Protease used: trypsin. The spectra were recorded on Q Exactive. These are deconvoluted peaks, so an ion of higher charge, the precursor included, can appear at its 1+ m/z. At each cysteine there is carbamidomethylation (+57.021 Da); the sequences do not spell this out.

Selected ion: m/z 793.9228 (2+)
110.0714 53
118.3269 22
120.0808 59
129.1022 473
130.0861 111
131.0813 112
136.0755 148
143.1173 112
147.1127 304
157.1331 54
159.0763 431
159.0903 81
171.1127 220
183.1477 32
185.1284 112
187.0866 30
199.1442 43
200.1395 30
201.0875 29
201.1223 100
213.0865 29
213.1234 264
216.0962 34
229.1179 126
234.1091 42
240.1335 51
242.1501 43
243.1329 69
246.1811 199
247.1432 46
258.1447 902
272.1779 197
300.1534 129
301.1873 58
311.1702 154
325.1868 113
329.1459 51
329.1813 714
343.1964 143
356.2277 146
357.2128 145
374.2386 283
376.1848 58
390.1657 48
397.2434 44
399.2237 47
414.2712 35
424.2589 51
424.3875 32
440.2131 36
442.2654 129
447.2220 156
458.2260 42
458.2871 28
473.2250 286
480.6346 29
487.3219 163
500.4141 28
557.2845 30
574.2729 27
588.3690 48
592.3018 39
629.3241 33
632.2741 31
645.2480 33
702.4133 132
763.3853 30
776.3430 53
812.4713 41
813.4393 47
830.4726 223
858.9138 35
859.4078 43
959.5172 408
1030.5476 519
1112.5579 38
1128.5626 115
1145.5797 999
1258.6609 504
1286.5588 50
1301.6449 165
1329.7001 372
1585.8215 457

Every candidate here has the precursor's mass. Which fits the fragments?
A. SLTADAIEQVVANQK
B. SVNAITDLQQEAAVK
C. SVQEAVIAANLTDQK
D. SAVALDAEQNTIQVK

Answer: D, SAVALDAEQNTIQVK. A count of matched b and y ions gives 2 for A, 2 for B, 1 for C and 16 for D.

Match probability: 99%
Annotation: 129.1022 y1-18; 130.0861 y1-17; 131.0813 a2; 143.1173 int(AV-28); 147.1127 y1; 157.1331 int(AL-28); 159.0763 b2; 171.1127 int(AV); 185.1284 int(AL); 201.0875 int(AE); 201.1223 int(LD-28); 216.0962 int(NT); 229.1179 int(LD); 240.1335 b3-18; 242.1501 int(IQ); 246.1811 y2; 258.1447 b3; 300.1534 int(ALD); 301.1873 a4; 311.1702 b4-18; 325.1868 int(TIQ-18); 329.1459 int(AEQ); 329.1813 b4; 343.1964 int(TIQ); 356.2277 y3-18; 357.2128 y3-17; 374.2386 y3; 399.2237 int(VALD); 414.2712 a5; 424.2589 b5-18; 442.2654 b5; 487.3219 y4; 588.3690 y5; 702.4133 y6; 813.4393 y7-17; 830.4726 y7; 959.5172 y8; 1030.5476 y9; 1145.5797 y10; 1258.6609 y11; 1329.7001 y12